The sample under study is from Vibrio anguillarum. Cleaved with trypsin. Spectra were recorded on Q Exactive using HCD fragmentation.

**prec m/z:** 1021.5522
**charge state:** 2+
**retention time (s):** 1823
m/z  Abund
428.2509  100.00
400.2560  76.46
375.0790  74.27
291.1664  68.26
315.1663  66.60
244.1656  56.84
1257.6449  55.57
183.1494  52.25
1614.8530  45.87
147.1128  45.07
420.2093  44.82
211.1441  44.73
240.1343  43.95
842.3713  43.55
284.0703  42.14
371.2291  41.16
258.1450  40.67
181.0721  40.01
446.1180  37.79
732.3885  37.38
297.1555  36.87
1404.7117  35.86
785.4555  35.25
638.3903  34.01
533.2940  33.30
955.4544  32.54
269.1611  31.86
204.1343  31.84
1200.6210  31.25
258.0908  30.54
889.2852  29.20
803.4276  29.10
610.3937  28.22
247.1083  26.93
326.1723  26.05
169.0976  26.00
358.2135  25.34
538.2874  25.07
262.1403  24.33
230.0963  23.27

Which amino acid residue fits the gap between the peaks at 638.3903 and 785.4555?
The spacing comes out at 147.0652. That corresponds to phenylalanine (F), residue mass 147.0684.

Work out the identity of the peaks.
- b4, 428.25
- a4, 400.26
- y3, 291.17
- b3, 315.17
- y13, 1257.64
- int(LP-28), 183.15
- y16, 1614.85
- y1, 147.11
- y4, 420.21
- int(LP), 211.14
- y7, 732.39
- b3-18, 297.16
- y14, 1404.71
- b7, 785.46
- b6, 638.39
- y5, 533.29
- y12, 1200.62
- y8, 803.43
- a6, 610.39
- int(DLP), 326.17
- int(PIF), 358.21

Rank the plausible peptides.
KADLPIFGPTQAAAQLEGSK
Reliability: high, 99%

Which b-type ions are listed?
b3, b4, b6 and b7.

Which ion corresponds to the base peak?
The identity of the m/z 428.2509 peak is b4: the first 4 residues (KADL), charge 1+.